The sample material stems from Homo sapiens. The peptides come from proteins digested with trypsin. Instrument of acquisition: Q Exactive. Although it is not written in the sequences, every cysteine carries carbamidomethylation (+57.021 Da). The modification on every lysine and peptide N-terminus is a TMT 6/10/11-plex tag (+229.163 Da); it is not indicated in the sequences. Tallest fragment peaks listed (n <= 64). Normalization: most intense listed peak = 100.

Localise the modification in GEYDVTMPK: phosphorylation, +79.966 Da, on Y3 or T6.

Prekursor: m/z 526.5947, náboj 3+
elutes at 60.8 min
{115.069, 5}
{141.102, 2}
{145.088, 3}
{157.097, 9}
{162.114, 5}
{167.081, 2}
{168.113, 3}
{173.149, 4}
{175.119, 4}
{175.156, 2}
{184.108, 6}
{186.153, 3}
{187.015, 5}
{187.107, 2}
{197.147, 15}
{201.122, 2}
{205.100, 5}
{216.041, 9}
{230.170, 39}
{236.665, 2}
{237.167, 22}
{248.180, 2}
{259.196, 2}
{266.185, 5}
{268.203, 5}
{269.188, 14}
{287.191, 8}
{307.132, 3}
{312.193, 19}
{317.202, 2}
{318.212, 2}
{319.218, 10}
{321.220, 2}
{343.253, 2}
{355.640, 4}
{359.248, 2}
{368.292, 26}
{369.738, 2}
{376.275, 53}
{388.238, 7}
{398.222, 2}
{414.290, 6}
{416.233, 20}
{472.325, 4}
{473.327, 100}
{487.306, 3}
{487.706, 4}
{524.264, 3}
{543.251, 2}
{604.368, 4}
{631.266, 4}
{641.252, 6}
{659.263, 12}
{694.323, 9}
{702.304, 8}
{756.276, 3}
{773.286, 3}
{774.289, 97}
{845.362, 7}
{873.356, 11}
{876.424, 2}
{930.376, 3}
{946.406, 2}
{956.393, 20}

Y3 carries the modification: GEY(ph)DVTMPK. The assignment to Y3 agrees with b3 at 659.263, b4 at 774.289 and b5 at 873.356, while the assignment to T6 does not.

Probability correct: 99%
Ion assignments: 473.327 (y2); 774.289 (b4); 376.275 (y1); 230.170 (whole tag); 237.167 (y2++); 416.233 (b2); 956.393 (b6-H2O); 659.263 (b3); 873.356 (b5); 216.041 (immonium Y(ph)); 287.191 (b1); 388.238 (a2); 845.362 (a5); 641.252 (b3-H2O); 604.368 (y3); 631.266 (a3); 756.276 (b4-H2O); 359.248 (y1-NH3); 201.122 (int. VT); 259.196 (a1); 398.222 (b2-H2O)